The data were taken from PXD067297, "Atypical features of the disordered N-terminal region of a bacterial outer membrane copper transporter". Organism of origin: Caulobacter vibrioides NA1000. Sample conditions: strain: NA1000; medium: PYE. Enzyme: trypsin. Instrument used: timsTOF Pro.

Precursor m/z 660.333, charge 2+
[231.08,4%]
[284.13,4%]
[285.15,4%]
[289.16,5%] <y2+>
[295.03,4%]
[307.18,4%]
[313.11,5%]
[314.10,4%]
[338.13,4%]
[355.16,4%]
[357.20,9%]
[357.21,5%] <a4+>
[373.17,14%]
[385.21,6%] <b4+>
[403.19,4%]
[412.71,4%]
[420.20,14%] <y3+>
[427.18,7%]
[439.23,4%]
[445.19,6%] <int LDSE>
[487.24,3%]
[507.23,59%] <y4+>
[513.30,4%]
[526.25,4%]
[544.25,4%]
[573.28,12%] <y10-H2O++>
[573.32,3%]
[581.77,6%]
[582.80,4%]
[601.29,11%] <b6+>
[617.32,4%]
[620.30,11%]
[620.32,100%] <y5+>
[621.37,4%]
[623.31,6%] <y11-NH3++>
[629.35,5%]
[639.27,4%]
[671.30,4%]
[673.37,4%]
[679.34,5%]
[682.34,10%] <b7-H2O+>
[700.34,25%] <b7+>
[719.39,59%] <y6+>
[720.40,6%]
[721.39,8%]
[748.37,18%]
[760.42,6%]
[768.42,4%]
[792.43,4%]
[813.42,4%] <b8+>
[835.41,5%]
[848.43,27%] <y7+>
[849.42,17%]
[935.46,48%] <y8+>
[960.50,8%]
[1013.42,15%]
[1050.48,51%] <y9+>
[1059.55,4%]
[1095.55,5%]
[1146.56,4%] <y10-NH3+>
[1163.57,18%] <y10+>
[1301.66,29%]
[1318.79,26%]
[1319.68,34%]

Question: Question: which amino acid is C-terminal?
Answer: Arginine, R.

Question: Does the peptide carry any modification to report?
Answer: Modifications to report: none.

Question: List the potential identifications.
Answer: GVLDSEVISMNR [almost certain, 99%]

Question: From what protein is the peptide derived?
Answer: RNA polymerase sigma factor RpoH (rpoH, B8H3C3), residues 166 to 177.

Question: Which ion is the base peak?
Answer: You are looking at y5+ at m/z 620.32, which corresponds to the last 5 residues (ISMNR), charge 1+.

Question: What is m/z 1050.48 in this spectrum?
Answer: The peak at m/z 1050.48 belongs to y9+, i.e. the last 9 residues (DSEVISMNR), charge 1+.

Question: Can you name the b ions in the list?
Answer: b4, b6, b7 and b8.